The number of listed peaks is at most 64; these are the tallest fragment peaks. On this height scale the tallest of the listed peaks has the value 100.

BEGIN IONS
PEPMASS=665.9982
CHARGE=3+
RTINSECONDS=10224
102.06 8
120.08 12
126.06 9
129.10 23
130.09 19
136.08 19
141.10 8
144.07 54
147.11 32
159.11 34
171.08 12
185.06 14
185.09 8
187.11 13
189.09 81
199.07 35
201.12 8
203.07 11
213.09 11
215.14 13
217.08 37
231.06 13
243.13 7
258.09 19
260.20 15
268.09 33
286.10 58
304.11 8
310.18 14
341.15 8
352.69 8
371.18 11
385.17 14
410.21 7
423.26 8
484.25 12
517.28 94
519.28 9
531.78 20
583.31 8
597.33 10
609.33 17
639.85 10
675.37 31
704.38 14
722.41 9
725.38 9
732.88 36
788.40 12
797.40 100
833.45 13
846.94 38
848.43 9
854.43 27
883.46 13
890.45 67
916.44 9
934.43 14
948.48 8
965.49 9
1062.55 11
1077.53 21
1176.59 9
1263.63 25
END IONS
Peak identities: 147.11 y(1), 260.20 y(2), 517.28 y(4), 583.31 y(9)(2+), 639.85 y(10)(2+), 675.37 y(11)(2+), 732.88 y(12)(2+), 797.40 y(13)(2+), 846.94 y(14)(2+), 890.45 y(15)(2+), 217.08 b(2), 304.11 b(3), 129.10 y(1)-H2O, 130.09 y(1)-NH3, 788.40 y(13)-H2O(2+), 199.07 b(2)-H2O, 286.10 b(3)-H2O, 385.17 b(4)-H2O, 916.44 b(16)-H2O(2+), 189.09 a(2), 159.11 int SV-CO, 187.11 int SV, 215.14 int LE-CO, 243.13 int LE, 258.09 int PC(cam), 371.18 int PC(cam)L, 102.06 imm. E, 136.08 imm. Y
First choice: DTSVEDALERTYVPC(cam)LK
Confidence in the match: near certain
Elemental formula: C85H138N22O31S
Precursor error: +5.4 ppm
Bonds covered: 10 of 16
From protein: Large ribosomal subunit protein uL24m (MRPL24, Q96A35)
Species: Homo sapiens
Stretches of unproven order: D1-T2, E9-V13, P14-C15

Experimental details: Origin (species): Homo sapiens. The digest was prepared with trypsin. Fragmentation type: HCD.